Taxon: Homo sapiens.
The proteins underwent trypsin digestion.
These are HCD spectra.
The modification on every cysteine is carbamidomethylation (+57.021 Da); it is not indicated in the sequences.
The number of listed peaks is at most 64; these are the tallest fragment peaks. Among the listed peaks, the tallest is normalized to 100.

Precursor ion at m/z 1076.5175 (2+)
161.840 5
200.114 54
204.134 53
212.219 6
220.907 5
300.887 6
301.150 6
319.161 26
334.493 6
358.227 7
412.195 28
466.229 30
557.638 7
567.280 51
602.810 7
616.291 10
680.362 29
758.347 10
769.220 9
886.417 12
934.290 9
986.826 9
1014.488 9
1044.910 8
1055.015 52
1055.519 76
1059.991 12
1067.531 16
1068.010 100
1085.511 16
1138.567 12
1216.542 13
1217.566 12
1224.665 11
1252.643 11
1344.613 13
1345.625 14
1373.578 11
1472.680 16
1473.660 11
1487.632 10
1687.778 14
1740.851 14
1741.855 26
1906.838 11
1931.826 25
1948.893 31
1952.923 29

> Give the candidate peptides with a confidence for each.
(+43.01)-RPDFAQQQAMQQLTFDGK
Chance of being right: 99%

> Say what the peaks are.
200.11  b(1)
204.13  y(2)
301.15  y(3)-H2O
319.16  y(3)
412.20  b(3)
466.23  y(4)
567.28  y(5)
680.36  y(6)
758.35  b(6)
886.42  b(7)
1014.49  b(8)
1067.53  y(9)
1068.01  precursor-NH3 2+
1085.51  b(9)
1138.57  y(10)
1216.54  b(10)
1344.61  b(11)
1345.63  b(11) iso1
1472.68  b(12)
1740.85  y(15)
1741.86  y(15) iso1
1948.89  b(16)
1952.92  y(17)

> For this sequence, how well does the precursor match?
The error is +1.7 ppm relative to the theoretical m/z of 1076.5156.

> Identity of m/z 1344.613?
Assignment for m/z 1344.613: b(11), i.e. the first 11 residues (RPDFAQQQAMQ), charge 1+.